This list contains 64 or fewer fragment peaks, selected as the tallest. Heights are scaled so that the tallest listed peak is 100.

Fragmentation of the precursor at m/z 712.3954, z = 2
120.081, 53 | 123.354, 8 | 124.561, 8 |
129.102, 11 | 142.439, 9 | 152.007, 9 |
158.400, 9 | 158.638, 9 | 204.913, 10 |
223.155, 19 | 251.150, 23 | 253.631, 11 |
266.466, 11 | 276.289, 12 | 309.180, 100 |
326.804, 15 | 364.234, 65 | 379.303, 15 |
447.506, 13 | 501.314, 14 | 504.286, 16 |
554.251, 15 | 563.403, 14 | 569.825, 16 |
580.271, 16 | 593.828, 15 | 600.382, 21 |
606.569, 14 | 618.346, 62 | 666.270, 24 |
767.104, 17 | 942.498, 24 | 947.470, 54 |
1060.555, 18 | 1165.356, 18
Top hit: IIHIDVDPSSISK
Confidence in the match: highly likely
Molecular formula: C63H106N16O21; Precursor error: +3.1 ppm; Matched intensity: 27%; Cleavages seen: 3 of 12
Peak assignments: y1-H2O (129.10), b3 (364.23), y6 (618.35), y9 (947.47), y10 (1060.56)

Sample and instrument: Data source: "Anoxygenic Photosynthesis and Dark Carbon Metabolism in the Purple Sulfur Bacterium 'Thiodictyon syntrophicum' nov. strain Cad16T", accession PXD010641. The sample material stems from Candidatus Thiodictyon syntrophicum str. Cad16. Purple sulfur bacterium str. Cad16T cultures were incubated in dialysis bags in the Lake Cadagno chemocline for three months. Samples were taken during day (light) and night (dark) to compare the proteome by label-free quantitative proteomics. The sample: strain: Cad16T; genome: GCA_002813775.1; material: cells from in situ dialysis bag culture; medium: autotrophic Pfennig's medium II; setting: Lake Cadagno chemocline, in situ. Peptides were produced with trypsin as the protease. These are HCD spectra acquired on Q Exactive.